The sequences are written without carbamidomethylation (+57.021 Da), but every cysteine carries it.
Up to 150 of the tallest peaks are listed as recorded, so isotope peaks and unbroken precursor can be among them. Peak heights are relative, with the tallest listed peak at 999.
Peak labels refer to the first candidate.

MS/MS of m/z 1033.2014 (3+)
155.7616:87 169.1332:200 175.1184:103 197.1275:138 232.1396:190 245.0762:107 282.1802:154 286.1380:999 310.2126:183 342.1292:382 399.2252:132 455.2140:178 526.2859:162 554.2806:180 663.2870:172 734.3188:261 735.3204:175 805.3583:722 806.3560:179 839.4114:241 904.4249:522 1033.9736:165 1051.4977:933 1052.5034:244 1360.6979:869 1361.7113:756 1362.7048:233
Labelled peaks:
y1 +R: 175.1184
y2 +G: 232.1396
y6: 663.2870
y7 +A: 734.3188
y8 +A: 805.3583
y9 +V: 904.4249
y10 +F: 1051.4977
y13 +PVL: 1360.6979
b3 +GID: 286.1380
b4 +I: 399.2252
VP-28 internal: 169.1332
VP internal: 197.1275
ED internal: 245.0762
PLA internal: 282.1802
LVP internal: 310.2126
PED internal: 342.1292
DIPE internal: 455.2140
PEDLV internal: 554.2806
y7+i: 735.3204
y8+i: 806.3560
y10+i: 1052.5034
y13+i: 1361.7113
y13+2i: 1362.7048
Candidates, best first:
1. GIDIPEDLVPLAIDEFPVLFVAAACAEGR (fairly confident)
Precursor error: -0.6 ppm
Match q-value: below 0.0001

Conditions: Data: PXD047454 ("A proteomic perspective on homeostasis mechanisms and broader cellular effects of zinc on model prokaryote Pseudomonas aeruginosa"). Sample species: Pseudomonas aeruginosa PAO1. Proteomic study of how zinc availability affects Pseudomonas aeruginosa, comparing cultures grown in M9 minimal medium with or without 14.2 µM added Zn2+. Strain MPAO1 and a cntM knockout unable to make the zinc-complexing metabolite pseudopaline were used, with biological triplicates analysed by both DDA and DIA. Experimental condition: material: cells; medium: M9 minimal medium; time: 16 h (mid-log phase). Protease for the digest: trypsin. Instrument | Q Exactive.